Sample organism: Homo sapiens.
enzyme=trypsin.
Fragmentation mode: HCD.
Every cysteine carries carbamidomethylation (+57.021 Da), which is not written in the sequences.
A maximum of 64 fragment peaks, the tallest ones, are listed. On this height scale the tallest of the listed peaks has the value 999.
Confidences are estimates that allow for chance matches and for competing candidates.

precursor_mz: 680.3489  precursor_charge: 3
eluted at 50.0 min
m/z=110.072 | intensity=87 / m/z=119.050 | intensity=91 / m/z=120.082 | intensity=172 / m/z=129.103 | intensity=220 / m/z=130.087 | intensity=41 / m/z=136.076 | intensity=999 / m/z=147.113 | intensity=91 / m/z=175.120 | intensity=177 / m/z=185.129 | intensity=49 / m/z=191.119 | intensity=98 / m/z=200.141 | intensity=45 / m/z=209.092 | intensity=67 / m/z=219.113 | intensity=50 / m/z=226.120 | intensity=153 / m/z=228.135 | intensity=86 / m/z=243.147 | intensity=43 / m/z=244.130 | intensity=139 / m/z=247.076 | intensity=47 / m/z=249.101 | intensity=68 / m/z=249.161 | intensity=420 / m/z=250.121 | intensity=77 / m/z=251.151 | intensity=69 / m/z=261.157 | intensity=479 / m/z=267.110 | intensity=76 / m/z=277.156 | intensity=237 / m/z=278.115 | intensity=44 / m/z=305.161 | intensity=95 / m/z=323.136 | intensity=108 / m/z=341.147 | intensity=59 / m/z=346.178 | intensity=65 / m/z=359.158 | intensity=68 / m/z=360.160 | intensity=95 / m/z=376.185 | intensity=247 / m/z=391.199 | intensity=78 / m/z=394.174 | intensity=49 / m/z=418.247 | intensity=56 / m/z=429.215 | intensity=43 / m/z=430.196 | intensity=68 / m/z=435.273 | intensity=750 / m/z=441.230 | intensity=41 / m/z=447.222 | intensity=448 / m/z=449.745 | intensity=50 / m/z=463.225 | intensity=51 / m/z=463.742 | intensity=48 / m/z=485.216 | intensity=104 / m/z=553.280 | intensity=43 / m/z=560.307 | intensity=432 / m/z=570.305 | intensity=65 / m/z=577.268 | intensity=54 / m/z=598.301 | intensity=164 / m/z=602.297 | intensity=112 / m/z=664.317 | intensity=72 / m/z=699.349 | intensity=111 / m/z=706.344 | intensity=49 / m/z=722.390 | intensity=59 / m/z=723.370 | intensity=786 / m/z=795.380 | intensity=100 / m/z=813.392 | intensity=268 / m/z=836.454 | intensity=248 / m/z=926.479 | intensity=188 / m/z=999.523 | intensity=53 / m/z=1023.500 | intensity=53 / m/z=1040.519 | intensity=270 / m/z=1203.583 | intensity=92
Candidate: AFEHLTNLNYLYLAN[Deamidated]NK 0.98
Modifications: deamidation on N15
Share of listed intensity explained: 78%
Cleavages seen: 14 of 16
Neutral mass: 2038.025 Da
Order taken from the database: A1-F2, E3-H4
Fragment assignments:
- imm Y, 136.076
- y6, 723.370
- y2, 261.157
- y4, 447.222
- y5, 560.307
- YL-CO internal, 249.161
- b9, 1040.519
- b7, 813.392
- y7, 836.454
- y3, 376.185
- YL internal, 277.156
- y1-H2O, 129.103
- b8, 926.479
- imm F, 120.082
- b5, 598.301
- y2-NH3, 244.130
- b10^2, 602.297
- b6, 699.349
- b4, 485.216
- b7-H2O, 795.380
- a2, 191.119
- b10, 1203.583
- y1, 147.113
- imm H, 110.072
- NL internal, 228.135
- LNY internal, 391.199
- NY-CO internal, 250.121
- EH internal, 267.110
- HL internal, 251.151
- y3-NH3, 359.158
- EH-H2O internal, 249.101
- y4-NH3, 430.196
- a5, 570.305
- y8, 999.523
- b9-NH3, 1023.500
- b2, 219.113
- y6-NH3, 706.344
- LA internal, 185.129
- b8^2, 463.742
- NL-CO internal, 200.141
- NY internal, 278.115
- y2-H2O, 243.147
- y4-H2O, 429.215
- y1-NH3, 130.087